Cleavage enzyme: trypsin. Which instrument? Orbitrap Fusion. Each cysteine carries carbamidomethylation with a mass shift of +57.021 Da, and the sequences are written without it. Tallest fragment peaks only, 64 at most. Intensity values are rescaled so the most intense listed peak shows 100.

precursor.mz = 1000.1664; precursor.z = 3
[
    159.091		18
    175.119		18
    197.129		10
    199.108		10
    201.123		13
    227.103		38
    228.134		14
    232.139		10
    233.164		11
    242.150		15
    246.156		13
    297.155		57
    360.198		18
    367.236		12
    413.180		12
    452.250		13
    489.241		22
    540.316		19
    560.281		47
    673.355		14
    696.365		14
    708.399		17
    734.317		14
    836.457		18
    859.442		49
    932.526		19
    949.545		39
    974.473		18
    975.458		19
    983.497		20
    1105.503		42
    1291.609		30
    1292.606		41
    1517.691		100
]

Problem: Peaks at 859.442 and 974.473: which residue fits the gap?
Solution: The observed gap, 115.031, agrees with the residue mass of aspartate (D), 115.027.

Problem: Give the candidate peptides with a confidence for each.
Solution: QIGLGAPAQIFISANPEWMDWLAEQGR (confident, 99%)

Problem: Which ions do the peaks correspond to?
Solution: imm. W = 159.091 | y1 = 175.119 | internal PE-CO = 199.108 | internal IS = 201.123 | internal PE = 227.103 | internal GLG = 228.134 | y2 = 232.139 | b2 = 242.150 | internal PAQ = 297.155 | y3 = 360.198 | internal PEW = 413.180 | b5-NH3 = 452.250 | y4 = 489.241 | b6 = 540.316 | y5 = 560.281 | y6 = 673.355 | b8 = 708.399 | b9 = 836.457 | y7 = 859.442 | b10-NH3 = 932.526 | b10 = 949.545 | y8 = 974.473 | y9 = 1105.503 | y10 = 1291.609 | y10+i = 1292.606 | y12 = 1517.691